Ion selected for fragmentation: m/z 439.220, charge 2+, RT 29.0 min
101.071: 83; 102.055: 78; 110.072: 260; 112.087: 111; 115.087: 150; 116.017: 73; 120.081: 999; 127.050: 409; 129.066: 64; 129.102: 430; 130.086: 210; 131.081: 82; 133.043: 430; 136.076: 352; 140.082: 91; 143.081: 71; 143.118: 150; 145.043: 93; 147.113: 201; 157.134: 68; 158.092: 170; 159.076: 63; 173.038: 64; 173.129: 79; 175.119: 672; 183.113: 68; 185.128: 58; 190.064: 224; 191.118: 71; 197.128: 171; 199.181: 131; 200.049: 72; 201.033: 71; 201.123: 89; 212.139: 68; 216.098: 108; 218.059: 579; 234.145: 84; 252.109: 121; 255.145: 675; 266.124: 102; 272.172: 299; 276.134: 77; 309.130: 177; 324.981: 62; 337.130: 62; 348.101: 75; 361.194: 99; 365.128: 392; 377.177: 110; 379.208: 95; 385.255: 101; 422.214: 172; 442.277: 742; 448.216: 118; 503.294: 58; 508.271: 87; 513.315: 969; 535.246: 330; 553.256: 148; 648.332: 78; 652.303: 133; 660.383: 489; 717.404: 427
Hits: {"C(+57.02)GFAGLPR": "secure, 99%"}
Modified residues: carbamidomethylation on C1
Molecular formula: C38H60N12O10S
Share of listed intensity explained: 57%
Bonds covered: 7 of 7
Protein: Actin-like protein 7A (ACTL7A, Q9Y615)
Residues: 83-90
Taxon: Homo sapiens
Observed mass: 876.425 Da
Assigned peaks: 101.071 = internal-AG-CO, 112.087 = Imm-R-NH3, 120.081 = Imm-F, 129.066 = internal-AG, 133.043 = a1, 158.092 = y1-NH3, 175.119 = y1, 190.064 = a2, 200.049 = b2-H2O, 218.059 = b2, 255.145 = y2-NH3, 272.172 = y2, 276.134 = internal-GFA, 337.130 = a3, 365.128 = b3, 385.255 = y3, 442.277 = y4, 513.315 = y5, 660.383 = y6, 717.404 = y7

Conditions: The sample analysed here came from Homo sapiens. Sample conditions: material: ejaculated spermatozoa. Digestion protease: trypsin. Fragmentation type: HCD.